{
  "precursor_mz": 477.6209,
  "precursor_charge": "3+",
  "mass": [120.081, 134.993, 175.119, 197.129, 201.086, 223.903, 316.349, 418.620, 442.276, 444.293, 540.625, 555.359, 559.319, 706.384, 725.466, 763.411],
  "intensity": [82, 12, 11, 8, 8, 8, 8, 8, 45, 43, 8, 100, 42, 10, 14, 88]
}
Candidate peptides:
#1 RTAILLGFDGLVR [secure]
Chemical formula: C65H111N19O17; Calculated monoisotopic mass: 1429.8405 Da; Backbone bonds with an ion: 7 of 12; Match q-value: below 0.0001; From protein: Argininosuccinate lyase (argH, A0A060HGK0); Protein's organism: Nitrososphaera viennensis; Observed mass: 1429.841 Da
Assigned peaks: [(120.081, "immonium F"), (175.119, "y1"), (442.276, "b4"), (444.293, "y4"), (555.359, "b5"), (559.319, "y5"), (706.384, "y6"), (725.466, "b7"), (763.411, "y7")]

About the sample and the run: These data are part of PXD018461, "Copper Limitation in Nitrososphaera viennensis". Sampled organism(s): Nitrososphaera viennensis EN76. The sample: strain: EN76; material: cells; treatment: copper limitation (TETA chelator); time: 13 days; extract: TRIzol protein extract. The sample was digested using trypsin. Measurements were performed with Q Exactive Plus as the instrument. Where isotope peaks gave a fragment's charge, it was converted to its singly charged m/z.